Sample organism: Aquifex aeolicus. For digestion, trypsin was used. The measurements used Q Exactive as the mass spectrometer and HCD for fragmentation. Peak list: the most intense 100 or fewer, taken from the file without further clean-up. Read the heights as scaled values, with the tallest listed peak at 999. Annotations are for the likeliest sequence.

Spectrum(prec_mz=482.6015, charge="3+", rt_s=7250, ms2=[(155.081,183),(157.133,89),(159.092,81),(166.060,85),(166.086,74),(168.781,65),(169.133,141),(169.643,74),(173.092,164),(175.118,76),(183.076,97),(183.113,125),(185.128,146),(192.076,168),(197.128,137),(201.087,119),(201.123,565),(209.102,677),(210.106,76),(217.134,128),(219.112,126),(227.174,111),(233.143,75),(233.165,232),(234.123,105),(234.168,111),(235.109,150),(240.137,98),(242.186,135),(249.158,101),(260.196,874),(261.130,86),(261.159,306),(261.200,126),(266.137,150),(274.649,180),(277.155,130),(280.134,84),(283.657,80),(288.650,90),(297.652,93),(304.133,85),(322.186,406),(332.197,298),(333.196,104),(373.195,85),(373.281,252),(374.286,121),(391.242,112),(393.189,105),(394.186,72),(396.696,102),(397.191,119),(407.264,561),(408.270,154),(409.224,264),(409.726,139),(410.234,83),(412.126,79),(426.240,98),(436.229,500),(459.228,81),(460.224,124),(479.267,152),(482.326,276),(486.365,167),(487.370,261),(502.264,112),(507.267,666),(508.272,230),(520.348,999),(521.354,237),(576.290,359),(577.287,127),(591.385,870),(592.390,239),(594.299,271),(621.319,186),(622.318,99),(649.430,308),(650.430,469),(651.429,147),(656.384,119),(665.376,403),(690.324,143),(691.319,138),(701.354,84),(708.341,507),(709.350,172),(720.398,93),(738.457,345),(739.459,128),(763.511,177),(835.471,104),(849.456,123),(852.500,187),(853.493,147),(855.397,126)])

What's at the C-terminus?
The residue is lysine (K).

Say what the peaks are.
157.133 = AL-CO internal, 185.128 = AL internal, 209.102 = b2, 210.106 = b2 isotope, 219.112 = FA internal, 233.165 = LF-CO internal, 242.186 = y2-H2O, 260.196 = y2, 261.159 = LF internal, 261.200 = y2 isotope, 288.650 = b6-H2O 2+, 297.652 = b6 2+, 322.186 = b3, 332.197 = FAL internal, 407.264 = y3, 408.270 = y3 isotope, 436.229 = b4, 479.267 = FALF internal, 507.267 = b5, 508.272 = b5 isotope, 520.348 = y4, 521.354 = y4 isotope, 576.290 = b6-H2O, 591.385 = y5, 592.390 = y5 isotope, 594.299 = b6, 690.324 = b7-H2O, 691.319 = b7-NH3, 708.341 = b7, 709.350 = b7 isotope, 738.457 = y6, 739.459 = y6 isotope, 835.471 = y7-NH3, 852.500 = y7

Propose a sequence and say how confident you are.
AHINASNFALFLK (0.99)

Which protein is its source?
Probable inorganic carbon transporter subunit DabA (dabA, O67026), residues 364 to 376.